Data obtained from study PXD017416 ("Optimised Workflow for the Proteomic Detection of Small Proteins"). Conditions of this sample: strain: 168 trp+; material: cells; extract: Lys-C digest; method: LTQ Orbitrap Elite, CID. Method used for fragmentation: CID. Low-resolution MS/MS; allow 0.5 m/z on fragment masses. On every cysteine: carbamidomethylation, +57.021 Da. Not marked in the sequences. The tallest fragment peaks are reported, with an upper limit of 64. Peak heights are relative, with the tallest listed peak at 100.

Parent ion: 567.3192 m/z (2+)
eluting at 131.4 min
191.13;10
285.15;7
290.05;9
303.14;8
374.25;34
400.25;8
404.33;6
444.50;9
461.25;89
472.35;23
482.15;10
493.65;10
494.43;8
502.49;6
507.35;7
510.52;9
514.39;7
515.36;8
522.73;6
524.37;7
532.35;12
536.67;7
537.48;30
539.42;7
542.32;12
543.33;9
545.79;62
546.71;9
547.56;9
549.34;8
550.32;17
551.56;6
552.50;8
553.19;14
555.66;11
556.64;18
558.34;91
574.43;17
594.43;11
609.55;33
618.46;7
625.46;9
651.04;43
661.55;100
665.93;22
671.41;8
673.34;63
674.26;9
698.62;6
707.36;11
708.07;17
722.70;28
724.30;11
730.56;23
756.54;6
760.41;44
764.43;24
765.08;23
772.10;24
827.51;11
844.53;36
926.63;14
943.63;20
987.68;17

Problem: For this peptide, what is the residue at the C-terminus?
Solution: The residue is lysine (K).

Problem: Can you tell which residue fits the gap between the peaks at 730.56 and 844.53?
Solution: Delta = 113.97; match: asparagine (N) (residue mass 114.04).

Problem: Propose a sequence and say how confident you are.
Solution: (carb)-FVNGVLSNIK - 85%

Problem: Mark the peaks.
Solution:
  191.13 b1
  290.05 b2
  374.25 y3
  404.33 b3
  461.25 b4 or y4
  472.35 y9++
  532.35 a5
  542.32 b5-H2O
  558.34 p-H2O++
  574.43 y5
  673.34 y6 or b6
  730.56 y7
  760.41 b7
  827.51 y8-NH3
  844.53 y8
  943.63 y9
  987.68 b9